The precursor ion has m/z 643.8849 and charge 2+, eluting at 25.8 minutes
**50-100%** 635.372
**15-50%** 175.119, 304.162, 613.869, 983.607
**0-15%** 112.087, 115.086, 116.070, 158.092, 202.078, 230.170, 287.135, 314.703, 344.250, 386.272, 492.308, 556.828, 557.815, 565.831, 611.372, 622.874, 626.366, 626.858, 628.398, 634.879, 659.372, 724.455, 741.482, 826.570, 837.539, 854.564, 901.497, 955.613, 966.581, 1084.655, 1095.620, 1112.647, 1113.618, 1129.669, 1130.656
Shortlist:
1) (tmt)-RLELLEER | 99%
Chemical formula: C53[13C]4H100N15[15N]O17; Error: -0.3 ppm; Intensity explained: 79%; Bonds covered: 6 of 7; Protein: Malate synthase (aceB, A0AAD0YVL5); Precursor neutral mass: 1285.755 Da; Residues the ladder does not order: L2-E3
Labelled peaks: [(175.119, "y1"), (304.162, "y2"), (659.372, "y5"), (901.497, "y7"), (386.272, "b1"), (628.398, "b3"), (741.482, "b4"), (854.564, "b5"), (983.607, "b6"), (492.308, "b6++"), (1112.647, "b7"), (556.828, "b7++"), (158.092, "y1-NH3"), (287.135, "y2-NH3"), (611.372, "b3-NH3"), (724.455, "b4-NH3"), (837.539, "b5-NH3"), (966.581, "b6-NH3"), (1095.620, "b7-NH3"), (826.570, "a5"), (955.613, "a6"), (1084.655, "a7"), (634.879, "precursor-H2O++"), (635.372, "precursor-NH3++"), (112.087, "immonium R-NH3"), (230.170, "cleaved tag")]

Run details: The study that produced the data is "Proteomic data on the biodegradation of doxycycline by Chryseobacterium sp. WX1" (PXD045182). Organism of origin: Chryseobacterium sp. P567. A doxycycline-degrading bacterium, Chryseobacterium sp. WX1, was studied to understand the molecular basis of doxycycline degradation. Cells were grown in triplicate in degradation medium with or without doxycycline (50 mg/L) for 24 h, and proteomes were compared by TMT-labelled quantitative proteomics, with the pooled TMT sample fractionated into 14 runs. Experimental condition: strain: WX1; material: cells; time: 24 h; medium: doxycycline degradation medium. The protease here was trypsin. These are HCD spectra acquired on Orbitrap Exploris 480.